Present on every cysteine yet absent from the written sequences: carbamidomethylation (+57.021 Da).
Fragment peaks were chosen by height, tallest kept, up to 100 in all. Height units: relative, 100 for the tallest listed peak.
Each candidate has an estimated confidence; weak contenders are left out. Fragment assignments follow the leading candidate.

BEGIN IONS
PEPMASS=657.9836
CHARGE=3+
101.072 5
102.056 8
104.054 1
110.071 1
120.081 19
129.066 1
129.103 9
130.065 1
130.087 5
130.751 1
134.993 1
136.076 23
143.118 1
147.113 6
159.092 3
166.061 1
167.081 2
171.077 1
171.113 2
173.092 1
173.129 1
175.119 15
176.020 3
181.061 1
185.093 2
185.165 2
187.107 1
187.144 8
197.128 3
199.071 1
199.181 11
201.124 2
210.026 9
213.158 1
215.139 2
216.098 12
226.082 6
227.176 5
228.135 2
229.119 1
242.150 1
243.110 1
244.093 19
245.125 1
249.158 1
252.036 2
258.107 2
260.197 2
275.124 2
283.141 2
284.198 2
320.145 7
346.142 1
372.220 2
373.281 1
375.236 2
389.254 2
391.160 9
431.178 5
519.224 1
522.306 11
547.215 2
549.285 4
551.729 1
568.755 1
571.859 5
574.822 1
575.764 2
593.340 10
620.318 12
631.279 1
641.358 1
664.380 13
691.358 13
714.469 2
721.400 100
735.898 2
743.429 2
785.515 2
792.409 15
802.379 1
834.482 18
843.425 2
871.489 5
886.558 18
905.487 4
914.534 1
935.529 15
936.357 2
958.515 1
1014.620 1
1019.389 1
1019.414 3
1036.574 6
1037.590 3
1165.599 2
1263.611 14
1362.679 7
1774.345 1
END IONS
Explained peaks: 175.12 = y1 +R, 375.24 = y3 +LS, 522.31 = y4 +F, 593.34 = y5 +A, 664.38 = y6 +A, 721.40 = y7 +G, 834.48 = y8 +I, 935.53 = y9 +T, 1036.57 = y10 +T, 244.09 = b2 +NE, 391.16 = b3 +F, 936.36 = b8, 245.13 = y2-NH3, 226.08 = b2-H2O, 547.22 = b5-H2O, 1019.41 = b9-H2O, 216.10 = a2, 129.07 = internal GA, 143.12 = internal IG-CO, 171.11 = internal IG, 173.13 = internal LS-CO, 187.14 = internal TI-CO, 197.13 = internal TI-H2O, 201.12 = internal LS, 215.14 = internal TI, 242.15 = internal IGA, 243.11 = internal NQ, 258.11 = internal QE, 101.07 = Q immonium, 102.06 = E immonium, 120.08 = F immonium
Peptide call: NEFSSNQETTIGAAFLSR
Assignment confidence: confident
Calculated monoisotopic mass: 1970.9334 Da | Mass error: -2.2 ppm | Protein's organism: Trypanosoma brucei | Precursor neutral mass: 1970.929 Da | Residues whose order the peaks leave open: N1-E2, S4-E8, L16-S17

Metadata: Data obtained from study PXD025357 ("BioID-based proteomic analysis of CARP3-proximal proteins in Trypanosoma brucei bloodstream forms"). The specimen is from Trypanosoma brucei. Sample details: material: cells; time: bloodstream form. Protease for the digest: trypsin. Spectrometer: Q Exactive. These are deconvoluted peaks, so an ion of higher charge, the precursor included, can appear at its 1+ m/z.